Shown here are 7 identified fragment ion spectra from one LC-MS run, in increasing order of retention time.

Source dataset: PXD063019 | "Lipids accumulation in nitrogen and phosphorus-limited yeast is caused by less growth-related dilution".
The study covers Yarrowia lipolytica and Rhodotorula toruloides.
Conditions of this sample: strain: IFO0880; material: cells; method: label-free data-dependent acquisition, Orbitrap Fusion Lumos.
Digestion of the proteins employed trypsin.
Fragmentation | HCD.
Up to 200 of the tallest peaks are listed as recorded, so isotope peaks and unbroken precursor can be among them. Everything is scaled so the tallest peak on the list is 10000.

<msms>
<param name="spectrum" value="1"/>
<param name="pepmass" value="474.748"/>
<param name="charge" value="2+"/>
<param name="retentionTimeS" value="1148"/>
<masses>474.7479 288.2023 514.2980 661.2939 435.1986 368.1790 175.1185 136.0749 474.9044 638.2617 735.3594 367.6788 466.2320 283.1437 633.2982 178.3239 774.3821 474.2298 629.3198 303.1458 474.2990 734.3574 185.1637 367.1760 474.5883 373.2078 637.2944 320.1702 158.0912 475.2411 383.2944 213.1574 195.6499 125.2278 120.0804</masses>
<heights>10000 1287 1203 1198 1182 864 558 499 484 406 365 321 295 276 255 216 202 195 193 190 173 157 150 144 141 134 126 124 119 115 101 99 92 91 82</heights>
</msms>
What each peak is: 175.1185 is y(1)+; 288.2023 is y(2)+; 514.2980 is y(4)+; 629.3198 is y(5)+; 320.1702 is b(2)+; 435.1986 is b(3)+; 661.2939 is b(5)+; 774.3821 is b(6)+; 158.0912 is y(1)-NH3+; 303.1458 is b(2)-NH3+; 633.2982 is a(5)+; 466.2320 is parent-NH3++; 474.7479 is parent++; 136.0749 is Imm-Y
What it could be:
#1 YRDPEIR [90%]

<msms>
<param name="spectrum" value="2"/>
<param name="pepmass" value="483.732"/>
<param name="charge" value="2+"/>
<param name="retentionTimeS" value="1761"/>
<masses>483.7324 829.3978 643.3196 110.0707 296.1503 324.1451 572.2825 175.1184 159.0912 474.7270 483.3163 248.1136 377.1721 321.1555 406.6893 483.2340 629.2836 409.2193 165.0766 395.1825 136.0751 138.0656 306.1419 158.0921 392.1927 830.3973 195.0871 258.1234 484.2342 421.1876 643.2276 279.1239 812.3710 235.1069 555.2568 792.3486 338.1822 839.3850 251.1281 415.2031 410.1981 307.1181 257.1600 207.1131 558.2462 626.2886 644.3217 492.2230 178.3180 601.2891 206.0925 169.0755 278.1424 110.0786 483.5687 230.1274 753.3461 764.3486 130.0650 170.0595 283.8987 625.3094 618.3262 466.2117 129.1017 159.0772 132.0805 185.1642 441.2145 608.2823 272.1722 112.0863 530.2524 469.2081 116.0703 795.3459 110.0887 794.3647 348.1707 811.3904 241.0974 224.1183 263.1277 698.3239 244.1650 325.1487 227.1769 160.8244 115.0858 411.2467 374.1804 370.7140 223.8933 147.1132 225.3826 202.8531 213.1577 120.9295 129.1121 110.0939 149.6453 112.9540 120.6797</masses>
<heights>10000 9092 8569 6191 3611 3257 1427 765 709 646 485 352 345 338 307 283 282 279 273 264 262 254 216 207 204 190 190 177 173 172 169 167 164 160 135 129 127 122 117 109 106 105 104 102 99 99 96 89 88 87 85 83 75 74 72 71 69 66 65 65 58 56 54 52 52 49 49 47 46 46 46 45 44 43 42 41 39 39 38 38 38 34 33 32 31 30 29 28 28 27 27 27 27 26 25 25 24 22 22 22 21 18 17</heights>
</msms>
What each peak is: 175.1184 is y(1)+; 338.1822 is y(2)+; 409.2193 is y(3)+; 572.2825 is y(4)+; 643.3196 is y(5)+; 829.3978 is y(6)+; 415.2031 is y(6)++; 324.1451 is b(2)+; 395.1825 is b(3)+; 558.2462 is b(4)+; 629.2836 is b(5)+; 792.3486 is b(6)+; 158.0921 is y(1)-NH3+; 321.1555 is y(2)-NH3+; 392.1927 is y(3)-NH3+; 555.2568 is y(4)-NH3+; 626.2886 is y(5)-NH3+; 812.3710 is y(6)-NH3+; 406.6893 is y(6)-NH3++; 377.1721 is b(3)-H2O+; 306.1419 is b(5)-H2O++; 296.1503 is a(2)+; 530.2524 is a(4)+; 601.2891 is a(5)+; 764.3486 is a(6)+; 474.7270 is parent-H2O++; 483.7324 is parent++; 207.1131 is int AY-CO; 230.1274 is int WA-CO; 235.1069 is int AY; 258.1234 is int WA; 421.1876 is int WAY; 469.2081 is int AYAY; 492.2230 is int WAYA; 110.0707 is Imm-H; 112.0863 is Imm-R-NH3; 129.1121 is Imm-R; 136.0751 is Imm-Y; 159.0912 is Imm-W; 325.1487 is b(2)+ isotope; 484.2342 is parent++ isotope; 644.3217 is y(5)+ isotope; 830.3973 is y(6)+ isotope
What it could be:
#1 HWAYAYR [99%]

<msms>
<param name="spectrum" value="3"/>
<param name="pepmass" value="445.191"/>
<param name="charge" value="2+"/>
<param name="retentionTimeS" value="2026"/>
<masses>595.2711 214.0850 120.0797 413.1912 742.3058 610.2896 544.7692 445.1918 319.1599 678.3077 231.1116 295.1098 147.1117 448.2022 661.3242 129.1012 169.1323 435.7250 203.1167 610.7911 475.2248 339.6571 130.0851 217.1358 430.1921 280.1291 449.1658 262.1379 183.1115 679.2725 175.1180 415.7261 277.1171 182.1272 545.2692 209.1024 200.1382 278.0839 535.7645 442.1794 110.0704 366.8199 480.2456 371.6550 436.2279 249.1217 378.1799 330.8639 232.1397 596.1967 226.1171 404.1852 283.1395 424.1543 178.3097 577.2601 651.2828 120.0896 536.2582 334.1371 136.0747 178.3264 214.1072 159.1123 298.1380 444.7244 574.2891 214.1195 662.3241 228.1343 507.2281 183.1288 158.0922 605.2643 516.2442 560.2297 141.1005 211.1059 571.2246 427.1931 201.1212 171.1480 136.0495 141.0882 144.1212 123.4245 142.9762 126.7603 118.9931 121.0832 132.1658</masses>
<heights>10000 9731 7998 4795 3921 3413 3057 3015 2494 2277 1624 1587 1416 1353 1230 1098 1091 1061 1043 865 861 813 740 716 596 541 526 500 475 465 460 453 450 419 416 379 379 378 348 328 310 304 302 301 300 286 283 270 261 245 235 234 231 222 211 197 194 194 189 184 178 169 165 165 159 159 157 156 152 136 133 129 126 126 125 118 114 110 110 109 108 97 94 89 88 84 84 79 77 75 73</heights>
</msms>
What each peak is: 147.1117 is y(1)+; 262.1379 is y(2)+; 319.1599 is y(3)+; 448.2022 is y(4)+; 595.2711 is y(5)+; 298.1380 is y(5)++; 742.3058 is y(6)+; 371.6550 is y(6)++; 295.1098 is b(2)+; 442.1794 is b(3)+; 571.2246 is b(4)+; 129.1012 is y(1)-H2O+; 130.0851 is y(1)-NH3+; 430.1921 is y(4)-H2O+; 577.2601 is y(5)-H2O+; 678.3077 is y(6)-CH4SO+; 339.6571 is y(6)-CH4SO++; 231.1116 is b(2)-CH4SO+; 378.1799 is b(3)-CH4SO+; 679.2725 is b(6)-CH4SO+; 413.1912 is parent-CH4SO++; 445.1918 is parent++; 249.1217 is int FE-CO; 277.1171 is int FE; 334.1371 is int FEG; 424.1543 is int M[Oxidation]FE; 449.1658 is int FEGD; 120.0797 is Imm-F; 121.0832 is Imm-F isotope
What it could be:
#1 FM[Oxidation]FEGDK [99%]

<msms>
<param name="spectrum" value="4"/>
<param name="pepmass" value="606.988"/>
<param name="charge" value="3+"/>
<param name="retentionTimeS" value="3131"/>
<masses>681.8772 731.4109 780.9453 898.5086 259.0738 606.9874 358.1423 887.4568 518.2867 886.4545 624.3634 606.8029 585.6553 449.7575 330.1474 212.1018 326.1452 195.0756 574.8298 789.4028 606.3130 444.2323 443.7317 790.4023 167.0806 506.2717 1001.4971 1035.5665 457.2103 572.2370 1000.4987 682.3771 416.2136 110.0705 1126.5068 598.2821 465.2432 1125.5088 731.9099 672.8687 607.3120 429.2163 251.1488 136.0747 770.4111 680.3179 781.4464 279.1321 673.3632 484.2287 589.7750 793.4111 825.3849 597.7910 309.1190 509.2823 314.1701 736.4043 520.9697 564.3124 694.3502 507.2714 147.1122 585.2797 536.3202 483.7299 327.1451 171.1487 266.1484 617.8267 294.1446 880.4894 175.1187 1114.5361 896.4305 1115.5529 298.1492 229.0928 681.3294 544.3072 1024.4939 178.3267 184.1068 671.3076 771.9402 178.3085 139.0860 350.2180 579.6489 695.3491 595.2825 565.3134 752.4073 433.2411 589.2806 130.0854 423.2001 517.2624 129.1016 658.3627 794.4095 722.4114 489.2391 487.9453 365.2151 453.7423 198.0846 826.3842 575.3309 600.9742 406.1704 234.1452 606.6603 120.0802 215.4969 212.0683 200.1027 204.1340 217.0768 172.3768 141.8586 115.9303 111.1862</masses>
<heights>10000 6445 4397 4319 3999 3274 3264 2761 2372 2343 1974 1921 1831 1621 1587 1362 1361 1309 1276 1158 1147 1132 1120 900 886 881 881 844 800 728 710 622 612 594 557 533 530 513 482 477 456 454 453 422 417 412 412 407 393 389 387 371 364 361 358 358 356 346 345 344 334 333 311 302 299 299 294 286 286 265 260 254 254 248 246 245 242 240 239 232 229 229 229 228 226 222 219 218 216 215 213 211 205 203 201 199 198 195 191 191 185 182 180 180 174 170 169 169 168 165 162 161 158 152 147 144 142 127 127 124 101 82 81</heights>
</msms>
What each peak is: 147.1122 is y(1)+; 234.1452 is y(2)+; 544.3072 is y(5)+; 898.5086 is y(8)+; 449.7575 is y(8)++; 1035.5665 is y(9)+; 518.2867 is y(9)++; 574.8298 is y(10)++; 624.3634 is y(11)++; 681.8772 is y(12)++; 731.4109 is y(13)++; 487.9453 is y(13)+++; 780.9453 is y(14)++; 520.9697 is y(14)+++; 259.0738 is b(2)+; 358.1423 is b(3)+; 457.2103 is b(4)+; 572.2370 is b(5)+; 671.3076 is b(6)+; 793.4111 is b(14)++; 129.1016 is y(1)-H2O+; 130.0854 is y(1)-NH3+; 509.2823 is y(9)-H2O++; 672.8687 is y(12)-H2O++; 722.4114 is y(13)-H2O++; 771.9402 is y(14)-H2O++; 195.0756 is b(2)-CH4SO+; 294.1446 is b(3)-CH4SO+; 1000.4987 is b(9)-H2O+; 330.1474 is a(3)+; 429.2163 is a(4)+; 585.6553 is parent-CH4SO+++; 606.9874 is parent+++; 184.1068 is int PN-CO; 212.1018 is int PN; 251.1488 is int LH; 314.1701 is int VVD; 350.2180 is int VLH; 465.2432 is int DVLH; 110.0705 is Imm-H; 575.3309 is y(10)++ isotope; 682.3771 is y(12)++ isotope; 731.9099 is y(13)++ isotope; 781.4464 is y(14)++ isotope; 1001.4971 is b(9)-H2O+ isotope
What it could be:
#1 [Gln->pyro-Glu]-QM[Oxidation]VVDVLHPTRPNVSK [99%]

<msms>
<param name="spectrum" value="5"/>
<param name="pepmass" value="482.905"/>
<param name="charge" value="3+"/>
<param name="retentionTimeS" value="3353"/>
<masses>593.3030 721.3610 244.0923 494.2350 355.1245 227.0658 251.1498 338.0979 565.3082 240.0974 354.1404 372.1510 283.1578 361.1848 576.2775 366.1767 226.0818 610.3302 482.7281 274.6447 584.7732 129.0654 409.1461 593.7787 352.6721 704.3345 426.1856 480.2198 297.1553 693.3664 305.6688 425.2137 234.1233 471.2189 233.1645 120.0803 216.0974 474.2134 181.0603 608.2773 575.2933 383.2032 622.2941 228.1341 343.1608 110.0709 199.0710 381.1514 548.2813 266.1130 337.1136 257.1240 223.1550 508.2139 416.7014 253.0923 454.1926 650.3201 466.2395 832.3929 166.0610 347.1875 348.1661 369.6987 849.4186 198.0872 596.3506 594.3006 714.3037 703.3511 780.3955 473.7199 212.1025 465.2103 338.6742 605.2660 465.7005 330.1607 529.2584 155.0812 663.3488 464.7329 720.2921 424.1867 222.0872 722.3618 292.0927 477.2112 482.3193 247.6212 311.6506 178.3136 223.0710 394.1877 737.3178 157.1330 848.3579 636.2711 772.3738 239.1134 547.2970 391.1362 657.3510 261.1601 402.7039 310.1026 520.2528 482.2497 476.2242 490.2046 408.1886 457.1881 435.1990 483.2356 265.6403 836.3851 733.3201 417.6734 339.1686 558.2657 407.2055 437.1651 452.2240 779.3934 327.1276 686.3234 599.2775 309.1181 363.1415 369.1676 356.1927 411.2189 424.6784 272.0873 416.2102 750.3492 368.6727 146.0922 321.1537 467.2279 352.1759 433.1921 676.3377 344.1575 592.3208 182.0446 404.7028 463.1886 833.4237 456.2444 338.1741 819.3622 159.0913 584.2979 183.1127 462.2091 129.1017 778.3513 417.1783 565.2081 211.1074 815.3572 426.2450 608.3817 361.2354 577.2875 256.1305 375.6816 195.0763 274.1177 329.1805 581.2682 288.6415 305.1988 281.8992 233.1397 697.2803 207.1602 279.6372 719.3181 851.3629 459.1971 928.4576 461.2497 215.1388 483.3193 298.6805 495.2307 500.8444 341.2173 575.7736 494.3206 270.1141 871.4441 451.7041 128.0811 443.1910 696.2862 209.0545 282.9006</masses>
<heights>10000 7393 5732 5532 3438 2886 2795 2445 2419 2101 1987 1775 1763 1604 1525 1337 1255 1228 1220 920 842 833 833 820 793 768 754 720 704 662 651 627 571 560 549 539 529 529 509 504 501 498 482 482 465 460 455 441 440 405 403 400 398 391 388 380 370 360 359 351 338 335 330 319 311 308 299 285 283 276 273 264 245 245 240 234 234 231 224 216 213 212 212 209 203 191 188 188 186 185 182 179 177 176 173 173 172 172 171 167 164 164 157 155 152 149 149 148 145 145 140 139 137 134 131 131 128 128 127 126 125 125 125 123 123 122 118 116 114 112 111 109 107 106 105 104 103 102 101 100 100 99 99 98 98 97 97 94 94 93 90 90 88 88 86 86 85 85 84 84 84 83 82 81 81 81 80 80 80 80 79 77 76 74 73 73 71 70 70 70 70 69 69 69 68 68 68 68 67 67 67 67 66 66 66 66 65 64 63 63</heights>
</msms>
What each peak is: 407.2055 is y(3)+; 657.3510 is y(5)+; 329.1805 is y(5)++; 772.3738 is y(6)+; 871.4441 is y(7)+; 928.4576 is y(8)+; 464.7329 is y(8)++; 529.2584 is y(9)++; 593.7787 is y(10)++; 650.3201 is y(11)++; 261.1601 is b(2)+; 520.2528 is y(9)-H2O++; 584.7732 is y(10)-H2O++; 233.1645 is a(2)+; 110.0709 is Imm-H; 120.0803 is Imm-F
What it could be:
#1 FLEEGVDHIMTR [90%]

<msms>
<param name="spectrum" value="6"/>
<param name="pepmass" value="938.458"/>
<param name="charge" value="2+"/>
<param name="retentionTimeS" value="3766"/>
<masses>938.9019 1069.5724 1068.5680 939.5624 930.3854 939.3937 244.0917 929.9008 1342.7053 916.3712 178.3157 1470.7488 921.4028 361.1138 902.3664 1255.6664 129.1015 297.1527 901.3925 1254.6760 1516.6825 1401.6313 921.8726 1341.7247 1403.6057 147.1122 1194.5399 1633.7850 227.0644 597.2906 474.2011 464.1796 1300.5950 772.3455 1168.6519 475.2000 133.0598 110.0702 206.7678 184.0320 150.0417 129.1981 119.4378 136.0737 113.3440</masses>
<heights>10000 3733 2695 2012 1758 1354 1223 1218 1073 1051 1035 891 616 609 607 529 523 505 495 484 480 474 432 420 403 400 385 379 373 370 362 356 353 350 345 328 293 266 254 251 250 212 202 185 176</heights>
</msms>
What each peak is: 147.1122 is y(1)+; 1068.5680 is y(9)+; 1254.6760 is y(11)+; 1341.7247 is y(12)+; 244.0917 is b(2)+; 464.1796 is b(4)+; 129.1015 is y(1)-H2O+; 227.0644 is b(2)-NH3+; 136.0737 is Imm-Y
What it could be:
#1 DQYGASSVPIYQTATFK [90%]

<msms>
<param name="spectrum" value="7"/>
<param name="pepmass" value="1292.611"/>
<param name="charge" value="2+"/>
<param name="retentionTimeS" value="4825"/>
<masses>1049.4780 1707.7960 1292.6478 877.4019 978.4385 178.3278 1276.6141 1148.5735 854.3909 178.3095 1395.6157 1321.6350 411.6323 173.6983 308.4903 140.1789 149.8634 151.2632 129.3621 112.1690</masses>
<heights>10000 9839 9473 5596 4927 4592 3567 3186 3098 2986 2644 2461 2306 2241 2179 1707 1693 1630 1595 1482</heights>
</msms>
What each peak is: 877.4019 is y(8)+; 978.4385 is y(9)+; 1049.4780 is y(10)+; 1148.5735 is y(11)+; 1276.6141 is y(12)+; 854.3909 is y(16)++; 1707.7960 is b(16)+
What it could be:
#1 DILSVDFSPNGYQVATGSNDDTIR [90%]